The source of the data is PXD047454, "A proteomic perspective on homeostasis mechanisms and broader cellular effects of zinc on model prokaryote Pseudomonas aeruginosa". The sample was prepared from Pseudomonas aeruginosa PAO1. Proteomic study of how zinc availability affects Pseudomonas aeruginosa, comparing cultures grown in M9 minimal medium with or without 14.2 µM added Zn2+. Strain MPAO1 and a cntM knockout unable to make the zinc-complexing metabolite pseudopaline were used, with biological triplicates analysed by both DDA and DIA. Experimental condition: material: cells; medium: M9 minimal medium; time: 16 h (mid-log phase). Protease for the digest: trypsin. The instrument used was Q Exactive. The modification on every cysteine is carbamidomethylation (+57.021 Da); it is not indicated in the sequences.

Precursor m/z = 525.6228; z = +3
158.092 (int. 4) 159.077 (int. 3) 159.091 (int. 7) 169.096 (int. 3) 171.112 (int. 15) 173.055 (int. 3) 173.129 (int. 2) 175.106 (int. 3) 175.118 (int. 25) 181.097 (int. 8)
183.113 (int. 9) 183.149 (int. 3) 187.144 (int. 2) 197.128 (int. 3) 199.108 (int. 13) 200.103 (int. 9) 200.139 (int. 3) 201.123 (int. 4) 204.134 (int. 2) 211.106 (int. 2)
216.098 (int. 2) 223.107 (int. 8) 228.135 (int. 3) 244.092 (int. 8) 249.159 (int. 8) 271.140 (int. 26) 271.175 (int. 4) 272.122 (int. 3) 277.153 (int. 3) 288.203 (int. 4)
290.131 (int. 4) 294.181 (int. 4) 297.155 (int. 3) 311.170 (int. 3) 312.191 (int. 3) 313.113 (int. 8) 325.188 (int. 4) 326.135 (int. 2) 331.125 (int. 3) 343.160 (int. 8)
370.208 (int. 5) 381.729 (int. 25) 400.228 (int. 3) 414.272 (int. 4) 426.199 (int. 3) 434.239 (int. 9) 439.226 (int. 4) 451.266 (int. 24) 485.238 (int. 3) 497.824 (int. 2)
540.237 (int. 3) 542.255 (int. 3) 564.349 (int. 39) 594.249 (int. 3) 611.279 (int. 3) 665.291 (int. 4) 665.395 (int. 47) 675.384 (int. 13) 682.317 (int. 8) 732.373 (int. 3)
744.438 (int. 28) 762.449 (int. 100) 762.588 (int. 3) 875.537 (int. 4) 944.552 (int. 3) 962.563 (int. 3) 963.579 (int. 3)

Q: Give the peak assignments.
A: [(175.118, "y1"), (288.203, "y2"), (451.266, "y3"), (564.349, "y4"), (665.395, "y5"), (762.449, "y6"), (381.729, "y6^2"), (875.537, "y7"), (962.563, "y8"), (271.140, "b3"), (370.208, "b4"), (485.238, "b5"), (542.255, "b6"), (158.092, "y1-NH3"), (271.175, "y2-NH3"), (434.239, "y3-NH3"), (744.438, "y6-H2O"), (944.552, "y8-H2O"), (682.317, "b8-H2O"), (159.077, "internal AS"), (171.112, "internal PT-CO"), (173.055, "internal DG"), (173.129, "internal SL-CO"), (181.097, "internal PT-H2O"), (183.113, "internal SL-H2O"), (199.108, "internal PT"), (200.103, "internal AQ"), (200.139, "internal QV-CO"), (201.123, "internal SL"), (216.098, "internal GAS"), (228.135, "internal QV"), (244.092, "internal DGA"), (249.159, "internal IY-CO"), (272.122, "internal VDG"), (277.153, "internal IY"), (294.181, "internal LPT-H2O"), (312.191, "internal LPT"), (331.125, "internal DGAS"), (343.160, "internal QVD")]

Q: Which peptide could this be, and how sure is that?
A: AAQVDGASLPTIYLR - 99%

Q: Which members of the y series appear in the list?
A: y1, y2, y3, y4, y5, y6, y7 and y8.

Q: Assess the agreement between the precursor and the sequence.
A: The expected m/z is 525.6227, making the error +0.1 ppm.